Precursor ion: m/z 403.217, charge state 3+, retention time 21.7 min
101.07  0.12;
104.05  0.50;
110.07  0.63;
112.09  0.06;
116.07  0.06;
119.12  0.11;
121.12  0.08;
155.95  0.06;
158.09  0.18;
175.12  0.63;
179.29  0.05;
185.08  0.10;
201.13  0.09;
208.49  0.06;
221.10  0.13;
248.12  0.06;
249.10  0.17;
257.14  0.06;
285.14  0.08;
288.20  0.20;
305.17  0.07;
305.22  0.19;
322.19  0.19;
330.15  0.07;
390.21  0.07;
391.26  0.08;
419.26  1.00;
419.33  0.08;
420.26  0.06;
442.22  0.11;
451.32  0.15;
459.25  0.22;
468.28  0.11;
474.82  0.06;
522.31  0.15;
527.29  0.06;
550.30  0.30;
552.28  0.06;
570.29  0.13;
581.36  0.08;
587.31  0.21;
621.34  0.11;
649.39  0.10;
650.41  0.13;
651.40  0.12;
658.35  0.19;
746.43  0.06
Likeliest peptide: (+304.21)-NMAQHFR
Confidence: near certain
Modified residues: a TMTpro tag on the N-terminus; Calculated monoisotopic mass: 1206.6253 Da; Matched intensity: 68%; Protein match: 1-phosphatidylinositol 4,5-bisphosphate phosphodiesterase gamma-1 (Plcg1, Q62077); Position in protein: 424-430; Neutral mass: 1206.629 Da; Residues whose order the peaks leave open: none
Explained peaks:
101.07  0.12 = immonium Q;
104.05  0.50 = immonium M;
110.07  0.63 = immonium H;
112.09  0.06 = immonium R-NH3;
116.07  0.06 = ?;
119.12  0.11 = ?;
121.12  0.08 = ?;
155.95  0.06 = ?;
158.09  0.18 = y1-NH3;
175.12  0.63 = y1;
179.29  0.05 = ?;
185.08  0.10 = ?;
201.13  0.09 = ?;
208.49  0.06 = ?;
221.10  0.13 = ?;
248.12  0.06 = ?;
249.10  0.17 = ?;
257.14  0.06 = internal HF-CO;
285.14  0.08 = internal HF;
288.20  0.20 = ?;
305.17  0.07 = ?;
305.22  0.19 = cleaved tag;
322.19  0.19 = y2;
330.15  0.07 = ?;
390.21  0.07 = ?;
391.26  0.08 = a1;
419.26  1.00 = b1;
419.33  0.08 = ?;
420.26  0.06 = ?;
442.22  0.11 = y3-NH3;
451.32  0.15 = ?;
459.25  0.22 = y3;
468.28  0.11 = ?;
474.82  0.06 = ?;
522.31  0.15 = a2;
527.29  0.06 = ?;
550.30  0.30 = b2;
552.28  0.06 = ?;
570.29  0.13 = y4-NH3;
581.36  0.08 = ?;
587.31  0.21 = y4;
621.34  0.11 = b3;
649.39  0.10 = ?;
650.41  0.13 = ?;
651.40  0.12 = ?;
658.35  0.19 = y5;
746.43  0.06 = ?

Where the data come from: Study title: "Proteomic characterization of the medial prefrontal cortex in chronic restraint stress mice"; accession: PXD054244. Taxon: Mus musculus. Experimental condition: material: medial prefrontal cortex. Proteins were proteolysed with trypsin. What were the spectra measured on? Orbitrap Fusion Lumos.